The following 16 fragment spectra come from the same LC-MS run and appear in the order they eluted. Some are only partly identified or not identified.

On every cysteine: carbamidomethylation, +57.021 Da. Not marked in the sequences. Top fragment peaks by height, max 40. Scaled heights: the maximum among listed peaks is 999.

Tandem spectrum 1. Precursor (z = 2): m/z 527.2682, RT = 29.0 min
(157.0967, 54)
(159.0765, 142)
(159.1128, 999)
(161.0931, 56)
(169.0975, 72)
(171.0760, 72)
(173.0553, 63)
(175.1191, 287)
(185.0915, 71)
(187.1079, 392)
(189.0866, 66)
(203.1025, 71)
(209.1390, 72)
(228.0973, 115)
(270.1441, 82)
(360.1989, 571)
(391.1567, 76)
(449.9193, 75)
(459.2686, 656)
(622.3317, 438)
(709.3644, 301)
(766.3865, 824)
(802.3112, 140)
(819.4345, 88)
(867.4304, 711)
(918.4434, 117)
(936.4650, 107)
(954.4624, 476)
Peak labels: 175.1191 y1+ +R; 360.1989 y3+ +AN; 459.2686 y4+ +V; 622.3317 y5+ +Y; 709.3644 y6+ +S; 766.3865 y7+ +G; 867.4304 y8+ +T; 954.4624 y9+ +S; 187.1079 b2+ +VS; 169.0975 b2-H2O+; 270.1441 b3-H2O+; 159.1128 a2+; 159.0765 internal-TG; 161.0931 internal-ST-CO; 171.0760 internal-ST-H2O; 189.0866 internal-ST
First choice: VSTGSYVANR
Match confidence: very high
Share of listed intensity explained: 85% | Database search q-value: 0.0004 | From protein: Proteasome subunit beta (PSB6, B8BZW7) | Position in protein: 26-35 | Observed mass: 1052.522 Da

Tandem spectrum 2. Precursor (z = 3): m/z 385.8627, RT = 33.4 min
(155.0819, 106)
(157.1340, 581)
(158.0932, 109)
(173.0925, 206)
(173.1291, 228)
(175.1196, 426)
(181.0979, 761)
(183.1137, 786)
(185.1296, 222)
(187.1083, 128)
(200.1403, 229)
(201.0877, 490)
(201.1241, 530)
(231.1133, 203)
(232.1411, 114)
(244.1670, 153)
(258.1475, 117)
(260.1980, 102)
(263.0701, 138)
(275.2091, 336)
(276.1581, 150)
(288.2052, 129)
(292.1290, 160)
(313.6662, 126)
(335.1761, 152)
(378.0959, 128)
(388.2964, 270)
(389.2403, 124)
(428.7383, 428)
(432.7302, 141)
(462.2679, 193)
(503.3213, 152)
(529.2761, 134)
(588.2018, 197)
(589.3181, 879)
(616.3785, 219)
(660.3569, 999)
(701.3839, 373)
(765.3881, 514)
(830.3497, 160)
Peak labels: 275.2091 y2+ +KK; 388.2964 y3+ +L; 503.3213 y4+ +D; 765.3881 y6+ +DM[+15.9949]; 432.7302 y7++ +V; 292.1290 b2+ +YQ; 701.3839 y6-CH4SO+
First choice: YQVDM[+15.9949]DLKK
Match confidence: high
Share of listed intensity explained: 17% | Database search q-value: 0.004 | From protein: 60S subunit ribosomal protein L27 (Rpl27, B8CDJ9) | Position in protein: 85-93 | Observed mass: 1154.566 Da

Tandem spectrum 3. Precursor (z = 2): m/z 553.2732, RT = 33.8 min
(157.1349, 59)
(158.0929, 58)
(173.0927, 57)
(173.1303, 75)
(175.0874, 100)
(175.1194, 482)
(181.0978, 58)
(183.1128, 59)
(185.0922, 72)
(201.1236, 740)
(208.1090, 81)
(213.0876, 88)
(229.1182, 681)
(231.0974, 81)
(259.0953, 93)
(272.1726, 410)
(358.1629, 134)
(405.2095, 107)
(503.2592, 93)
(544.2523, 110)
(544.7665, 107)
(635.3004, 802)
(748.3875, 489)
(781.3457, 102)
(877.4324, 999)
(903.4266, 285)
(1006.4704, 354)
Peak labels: 175.1194 y1+ +R; 405.2095 y3+ +TE; 635.3004 y5+ +TE; 748.3875 y6+ +L; 877.4324 y7+ +E; 1006.4704 y8+ +E; 229.1182 b2+ +VE; 358.1629 b3+ +E; 158.0929 y1-NH3+; 201.1236 a2+; 544.7665 parent-NH3++; 213.0876 internal-TE-H2O; 231.0974 internal-TE; 259.0953 internal-EE
First choice: VEELTETER
Match confidence: very high
Share of listed intensity explained: 77% | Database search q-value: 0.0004 | From protein: Deoxyuridine 5'-triphosphate nucleotidohydrolase (THAPSDRAFT_28317, B8C2V4) | Position in protein: 131-139 | Observed mass: 1104.532 Da

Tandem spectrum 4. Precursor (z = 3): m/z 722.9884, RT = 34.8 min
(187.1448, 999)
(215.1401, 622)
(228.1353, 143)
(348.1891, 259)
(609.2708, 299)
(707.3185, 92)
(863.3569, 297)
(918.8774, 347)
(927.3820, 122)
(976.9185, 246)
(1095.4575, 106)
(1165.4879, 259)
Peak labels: 348.1891 y4+; 707.3185 y7+ +ETE; 1165.4879 y11+; 863.3569 y16++; 927.3820 y17++ +Q; 976.9185 y18++ +V; 215.1401 b2+ +TL; 918.8774 y17-NH3++; 187.1448 a2+; 228.1353 internal-VQ
First choice: TLVQSDDDKAEEEETEGGSK
Match confidence: high
Share of listed intensity explained: 89% | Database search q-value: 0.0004 | From protein: SET domain-containing protein (THAPS_23516, B5YNB2) | Position in protein: 363-382 | Observed mass: 2165.943 Da

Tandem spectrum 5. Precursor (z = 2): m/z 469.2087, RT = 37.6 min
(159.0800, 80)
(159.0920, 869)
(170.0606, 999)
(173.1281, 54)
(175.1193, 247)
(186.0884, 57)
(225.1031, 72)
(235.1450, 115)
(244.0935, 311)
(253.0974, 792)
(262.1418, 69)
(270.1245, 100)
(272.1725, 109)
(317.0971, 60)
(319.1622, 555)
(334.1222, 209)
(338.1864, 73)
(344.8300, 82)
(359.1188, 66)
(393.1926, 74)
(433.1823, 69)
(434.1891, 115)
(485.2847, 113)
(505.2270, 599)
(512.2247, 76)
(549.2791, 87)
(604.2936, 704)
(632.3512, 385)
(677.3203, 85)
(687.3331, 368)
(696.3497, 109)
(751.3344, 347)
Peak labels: 262.1418 y2+ +DK; 319.1622 y3+ +G; 434.1891 y4+ +D; 505.2270 y5+ +A; 604.2936 y6+ +V; 751.3344 y7+ +M[+15.9949]; 334.1222 b2+ +WM[+15.9949]; 687.3331 y7-CH4SO+; 270.1245 b2-CH4SO+; 244.0935 internal-ADG; 359.1188 internal-ADGD; 159.0920 imm. W
First choice: WM[+15.9949]VADGDK
Match confidence: very high
Share of listed intensity explained: 54% | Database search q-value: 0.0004 | From protein: non-specific serine/threonine protein kinase (MLK1, B8C8L4) | Position in protein: 291-298 | Observed mass: 936.403 Da

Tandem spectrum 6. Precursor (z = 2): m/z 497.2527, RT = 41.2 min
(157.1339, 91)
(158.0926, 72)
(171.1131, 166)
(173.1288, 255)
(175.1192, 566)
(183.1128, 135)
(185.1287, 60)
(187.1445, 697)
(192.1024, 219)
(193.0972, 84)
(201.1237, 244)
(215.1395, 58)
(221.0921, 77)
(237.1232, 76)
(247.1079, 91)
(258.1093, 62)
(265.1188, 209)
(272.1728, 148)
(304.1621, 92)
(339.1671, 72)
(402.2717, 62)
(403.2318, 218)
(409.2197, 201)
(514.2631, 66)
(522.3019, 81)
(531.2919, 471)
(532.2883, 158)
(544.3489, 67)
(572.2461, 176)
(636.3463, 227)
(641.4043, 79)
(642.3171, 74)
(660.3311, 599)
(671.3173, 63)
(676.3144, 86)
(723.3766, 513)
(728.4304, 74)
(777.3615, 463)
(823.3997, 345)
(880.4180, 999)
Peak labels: 175.1192 y1+ +R; 304.1621 y2+ +E; 403.2318 y3+ +V; 531.2919 y4+ +Q; 660.3311 y5+ +E; 823.3997 y6+ +Y; 880.4180 y7+ +G; 171.1131 b2+ +LG; 158.0926 y1-NH3+; 514.2631 y4-NH3+; 642.3171 y5-H2O+; 193.0972 internal-GY-CO; 221.0921 internal-GY; 258.1093 internal-EQ
First choice: LGYEQVER
Match confidence: very high
Share of listed intensity explained: 46% | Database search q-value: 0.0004 | From protein: AB hydrolase-1 domain-containing protein (THAPS_263321, B5YNZ7) | Position in protein: 373-380 | Observed mass: 992.491 Da
Probably co-isolated: GSQSNLSFR (2+), giving 409.2197 y3+; 522.3019 y4+; 636.3463 y5+; 723.3766 y6+

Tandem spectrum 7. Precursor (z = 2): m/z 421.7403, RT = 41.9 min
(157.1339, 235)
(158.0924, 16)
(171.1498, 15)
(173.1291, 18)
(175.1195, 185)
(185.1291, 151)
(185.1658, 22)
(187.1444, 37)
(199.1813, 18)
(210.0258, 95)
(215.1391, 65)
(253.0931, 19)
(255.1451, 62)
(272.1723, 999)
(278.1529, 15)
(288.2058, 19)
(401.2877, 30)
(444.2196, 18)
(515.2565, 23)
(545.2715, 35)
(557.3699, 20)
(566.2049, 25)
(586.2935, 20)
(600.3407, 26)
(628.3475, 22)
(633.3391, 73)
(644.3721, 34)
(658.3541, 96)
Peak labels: 175.1195 y1+ +R; 272.1723 y2+ +P; 444.2196 y4+ +GD; 545.2715 y5+ +T; 658.3541 y6+ +I; 185.1291 b2+ +AL; 158.0924 y1-NH3+; 255.1451 y2-NH3+; 157.1339 a2+; 187.1444 internal-IT-CO; 215.1391 internal-IT
First choice: ALITGDPR
Match confidence: low
Alternatives: ALLTGDPR, low
Observed mass: 841.466 Da

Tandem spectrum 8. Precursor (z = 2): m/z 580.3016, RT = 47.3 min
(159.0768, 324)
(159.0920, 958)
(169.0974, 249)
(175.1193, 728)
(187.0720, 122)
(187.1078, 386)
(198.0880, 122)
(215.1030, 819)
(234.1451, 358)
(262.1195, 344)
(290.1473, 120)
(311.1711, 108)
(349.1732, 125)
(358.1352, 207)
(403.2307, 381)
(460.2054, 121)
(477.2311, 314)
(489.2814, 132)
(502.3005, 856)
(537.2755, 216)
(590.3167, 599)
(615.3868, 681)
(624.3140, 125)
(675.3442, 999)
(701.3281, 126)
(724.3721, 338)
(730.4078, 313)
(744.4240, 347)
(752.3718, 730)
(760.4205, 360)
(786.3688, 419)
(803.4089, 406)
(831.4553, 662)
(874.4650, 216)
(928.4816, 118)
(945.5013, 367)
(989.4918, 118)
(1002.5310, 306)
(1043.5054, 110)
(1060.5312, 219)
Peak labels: 234.1451 y2+ +SK; 349.1732 y3+ +D; 477.2311 y4+ +Q; 590.3167 y5+ +I; 760.4205 y7+ +GI; 874.4650 y8+ +N; 945.5013 y9+ +A; 1060.5312 y10+ +D; 215.1030 b2+ +VD; 460.2054 y4-NH3+; 928.4816 y9-NH3+; 1043.5054 y10-NH3+; 187.1078 a2+; 358.1352 internal-DANG
First choice: VDANGIIQDSK
Match confidence: very high
Share of listed intensity explained: 30% | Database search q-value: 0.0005 | From protein: NifU like N terminal domain, iron (THAPSDRAFT_36099, B8C7U0) | Position in protein: 48-58 | Observed mass: 1158.589 Da

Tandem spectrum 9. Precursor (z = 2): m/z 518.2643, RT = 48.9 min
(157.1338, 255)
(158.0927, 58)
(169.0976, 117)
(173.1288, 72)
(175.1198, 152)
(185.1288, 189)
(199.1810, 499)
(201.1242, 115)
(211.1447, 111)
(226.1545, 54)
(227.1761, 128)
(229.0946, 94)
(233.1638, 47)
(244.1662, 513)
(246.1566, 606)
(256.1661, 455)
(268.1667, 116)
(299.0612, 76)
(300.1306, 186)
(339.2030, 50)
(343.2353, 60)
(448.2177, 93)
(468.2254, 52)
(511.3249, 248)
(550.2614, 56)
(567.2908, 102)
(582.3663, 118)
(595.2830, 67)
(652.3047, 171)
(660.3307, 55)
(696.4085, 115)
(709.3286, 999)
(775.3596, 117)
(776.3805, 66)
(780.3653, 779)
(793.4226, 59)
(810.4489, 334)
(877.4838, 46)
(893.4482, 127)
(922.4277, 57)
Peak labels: 175.1198 y1+ +R; 246.1566 y2+ +A; 448.2177 y4+ +SD; 595.2830 y5+ +F; 652.3047 y6+ +G; 709.3286 y7+ +G; 780.3653 y8+ +A; 893.4482 y9+ +L; 256.1661 b3+ +AAL; 158.0927 y1-NH3+; 157.1338 internal-AL-CO; 185.1288 internal-AL
First choice: AALAGGFSDAR
Match confidence: very high
Share of listed intensity explained: 52% | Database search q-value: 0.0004 | From protein: Uncharacterized protein (THAPSDRAFT_985, B8BT04) | Position in protein: 124-134 | Observed mass: 1034.514 Da
Probably co-isolated: LLNNAPAVPK (2+), giving 227.1761 b2+; 244.1662 y2+; 343.2353 y3+; 511.3249 y5+; 582.3663 y6+; 696.4085 y7+; 810.4489 y8+

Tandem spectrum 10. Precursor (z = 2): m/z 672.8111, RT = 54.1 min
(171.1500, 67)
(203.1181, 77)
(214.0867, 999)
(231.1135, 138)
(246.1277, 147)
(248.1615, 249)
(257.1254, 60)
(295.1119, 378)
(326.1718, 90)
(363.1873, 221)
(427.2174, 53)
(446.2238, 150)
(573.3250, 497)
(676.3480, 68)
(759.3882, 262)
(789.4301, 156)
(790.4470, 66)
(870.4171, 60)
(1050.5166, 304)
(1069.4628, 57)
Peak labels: 248.1615 y2+ +TK; 363.1873 y3+ +D; 573.3250 y5+ +PI; 759.3882 y7+ +GE; 1050.5166 y9+ +YQ; 295.1119 b2+ +FM[+15.9949]; 870.4171 y8-NH3+; 231.1135 b2-CH4SO+; 326.1718 internal-PID; 427.2174 internal-PIDT
First choice: FM[+15.9949]YQGEPIDTK
Match confidence: very high
Share of listed intensity explained: 55% | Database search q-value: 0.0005 | From protein: Uncharacterized protein (THAPSDRAFT_10661, B8CE63) | Position in protein: 481-491 | Observed mass: 1343.608 Da

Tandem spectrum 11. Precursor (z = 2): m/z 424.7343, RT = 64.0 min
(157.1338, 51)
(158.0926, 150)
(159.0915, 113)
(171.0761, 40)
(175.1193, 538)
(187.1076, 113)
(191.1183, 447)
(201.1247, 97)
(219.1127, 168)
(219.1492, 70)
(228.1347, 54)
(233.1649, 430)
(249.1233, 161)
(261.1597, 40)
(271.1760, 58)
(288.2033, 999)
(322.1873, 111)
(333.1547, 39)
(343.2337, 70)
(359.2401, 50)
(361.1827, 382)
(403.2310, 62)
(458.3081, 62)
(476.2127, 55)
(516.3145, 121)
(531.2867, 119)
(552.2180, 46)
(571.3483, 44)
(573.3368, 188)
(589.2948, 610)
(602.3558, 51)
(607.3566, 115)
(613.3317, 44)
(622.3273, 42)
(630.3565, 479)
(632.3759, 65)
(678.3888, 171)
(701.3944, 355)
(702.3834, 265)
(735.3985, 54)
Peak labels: 175.1193 y1+ +R; 288.2033 y2+ +I; 403.2310 y3+ +D; 516.3145 y4+ +L; 630.3565 y5+ +N; 701.3944 y6+ +A; 219.1127 b2+ +FA; 333.1547 b3+ +N; 158.0926 y1-NH3+; 271.1760 y2-NH3+; 613.3317 y5-NH3+; 191.1183 a2+; 228.1347 internal-NL
First choice: FANLDIR
Match confidence: very high
Share of listed intensity explained: 49% | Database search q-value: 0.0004 | Observed mass: 847.454 Da

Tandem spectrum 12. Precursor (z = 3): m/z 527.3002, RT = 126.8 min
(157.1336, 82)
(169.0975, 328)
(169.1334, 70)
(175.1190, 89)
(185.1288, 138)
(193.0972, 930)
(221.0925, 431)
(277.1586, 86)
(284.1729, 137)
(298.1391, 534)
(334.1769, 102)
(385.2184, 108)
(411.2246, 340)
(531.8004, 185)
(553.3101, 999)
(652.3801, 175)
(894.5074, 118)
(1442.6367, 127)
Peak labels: 284.1729 y2+ +HK; 385.2184 y3+ +T; 553.3101 y5+ +PA; 277.1586 y5++; 652.3801 y6+ +V; 894.5074 y8+ +EI; 531.8004 y10++ +PA; 221.0925 b2+ +GY; 334.1769 b3+ +L; 193.0972 a2+; 157.1336 internal-LA-CO; 169.0975 internal-PA; 185.1288 internal-LA; 298.1391 internal-PAE; 411.2246 internal-LPAE
First choice: GYLALPAEIVPATHK
Match confidence: very high
Share of listed intensity explained: 94% | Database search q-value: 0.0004 | From protein: RS10, ribosomal protein 10 40S small ribosomal subunit (RS10, B8C179) | Position in protein: 79-93 | Observed mass: 1578.879 Da

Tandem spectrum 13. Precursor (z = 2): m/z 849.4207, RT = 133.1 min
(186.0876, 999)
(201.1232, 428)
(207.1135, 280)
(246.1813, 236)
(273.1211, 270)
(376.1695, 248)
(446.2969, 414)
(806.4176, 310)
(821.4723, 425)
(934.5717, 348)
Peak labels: 246.1813 y2+ +VK; 446.2969 y4+ +SI; 821.4723 y7+ +FLD; 934.5717 y8+ +L; 186.0876 b2+ +AN; 273.1211 b3+ +S; 201.1232 internal-SI
First choice: ANSFDNDLFLDSIVK
Match confidence: high
Share of listed intensity explained: 79% | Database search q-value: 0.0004 | From protein: Clathrin heavy chain (CHC, B8C8U9) | Position in protein: 1400-1414 | Observed mass: 1696.827 Da

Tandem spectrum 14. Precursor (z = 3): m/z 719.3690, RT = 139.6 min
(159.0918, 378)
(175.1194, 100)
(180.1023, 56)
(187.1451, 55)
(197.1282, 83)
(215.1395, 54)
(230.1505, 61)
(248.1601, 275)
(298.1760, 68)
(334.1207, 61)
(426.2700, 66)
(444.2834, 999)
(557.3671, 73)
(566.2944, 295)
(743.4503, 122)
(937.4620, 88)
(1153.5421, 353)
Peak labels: 248.1601 y2+ +TK; 444.2834 y4+ +PV; 557.3671 y5+ +I; 743.4503 y6+ +W; 215.1395 b2+ +TL; 566.2944 b5+ +DHV; 937.4620 b8+ +LEE; 1153.5421 b10+ +TD; 230.1505 y2-H2O+; 426.2700 y4-H2O+; 197.1282 b2-H2O+; 187.1451 a2+; 298.1760 internal-PVT; 334.1207 internal-M[+15.9949]W; 159.0918 imm. W
First choice: TLDHVLEETDLM[+15.9949]WIPVTK
Match confidence: high
Share of listed intensity explained: 95% | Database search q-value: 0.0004 | From protein: Phosphoglycerate mutase (PGAM2, B8BZ70) | Position in protein: 100-117 | Observed mass: 2155.085 Da

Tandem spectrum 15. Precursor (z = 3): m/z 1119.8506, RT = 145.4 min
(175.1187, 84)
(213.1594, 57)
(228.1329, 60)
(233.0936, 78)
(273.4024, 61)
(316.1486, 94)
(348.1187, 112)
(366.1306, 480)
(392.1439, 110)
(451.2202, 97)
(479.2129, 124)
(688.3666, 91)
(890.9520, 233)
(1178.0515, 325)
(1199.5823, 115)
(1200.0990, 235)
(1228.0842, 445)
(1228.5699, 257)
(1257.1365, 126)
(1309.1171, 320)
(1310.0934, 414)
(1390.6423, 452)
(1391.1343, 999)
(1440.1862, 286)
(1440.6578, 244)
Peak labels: 175.1187 y1+ +R; 688.3666 y5+; 890.9520 y14++; 1178.0515 y19++; 1309.1171 y21++ +YV; 1390.6423 y22++ +Y; 1440.1862 y23++ +V; 366.1306 b3+ +YSD; 479.2129 b4+ +L; 233.0936 b2-H2O+; 348.1187 b3-H2O+; 451.2202 a4+; 213.1594 internal-LV; 316.1486 internal-SDL; 1391.1343 y22++ isotope
First choice: YSDLVYYVDENTDCYLLSLDIDEDIRR
Match confidence: high
Share of listed intensity explained: 65% | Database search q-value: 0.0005 | From protein: Uncharacterized protein (THAPSDRAFT_24760, B8CBZ6) | Position in protein: 121-147 | Observed mass: 3356.530 Da

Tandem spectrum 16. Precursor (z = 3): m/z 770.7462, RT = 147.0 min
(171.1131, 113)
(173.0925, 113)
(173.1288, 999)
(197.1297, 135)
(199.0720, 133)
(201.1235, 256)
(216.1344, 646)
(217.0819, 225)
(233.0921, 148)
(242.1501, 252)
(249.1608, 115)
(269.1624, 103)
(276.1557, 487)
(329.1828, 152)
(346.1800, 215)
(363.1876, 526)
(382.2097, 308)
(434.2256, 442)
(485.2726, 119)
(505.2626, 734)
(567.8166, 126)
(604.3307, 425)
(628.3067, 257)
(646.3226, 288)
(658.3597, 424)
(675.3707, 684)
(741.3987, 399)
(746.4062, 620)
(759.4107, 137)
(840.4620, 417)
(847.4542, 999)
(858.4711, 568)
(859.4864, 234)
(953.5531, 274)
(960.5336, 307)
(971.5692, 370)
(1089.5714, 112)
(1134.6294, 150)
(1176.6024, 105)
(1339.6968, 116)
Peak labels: 276.1557 y2+ +KE; 363.1876 y3+ +S; 434.2256 y4+ +A; 505.2626 y5+ +A; 604.3307 y6+ +V; 675.3707 y7+ +A; 746.4062 y8+ +A; 847.4542 y9+ +T; 960.5336 y10+ +I; 1089.5714 y11+ +E; 1176.6024 y12+ +S; 201.1235 b2+ +TV; 329.1828 b4+ +GA; 646.3226 b7+ +AM[+15.9949]V; 759.4107 b8+ +L; 858.4711 b9+ +V; 971.5692 b10+ +L; 1134.6294 b11+ +Y; 173.0925 y3-H2O++; 382.2097 b5-H2O+; 628.3067 b7-H2O+; 741.3987 b8-H2O+; 840.4620 b9-H2O+; 953.5531 b10-H2O+; 173.1288 a2+; 171.1131 internal-AV; 199.0720 internal-SE-H2O; 216.1344 internal-SK; 217.0819 internal-SE; 242.1501 internal-AAV
First choice: TVGAAM[+15.9949]VLVLYSEITAAVAASKE
Match confidence: very high
Share of listed intensity explained: 87% | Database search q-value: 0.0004 | From protein: ADP/ATP translocase (ANT1, B8BR30) | Position in protein: 280-302 | Observed mass: 2309.217 Da

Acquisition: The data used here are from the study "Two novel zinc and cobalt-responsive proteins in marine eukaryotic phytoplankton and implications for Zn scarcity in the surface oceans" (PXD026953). The sample: organism: Thalassiosira pseudonana; strain: CCMP1335; material: whole cells; treatment: cobalt added (no zinc); time: log phase; medium: EDTA-buffered trace metal seawater medium. Digestion enzyme: trypsin. Tandem mass spectra were obtained on Q Exactive.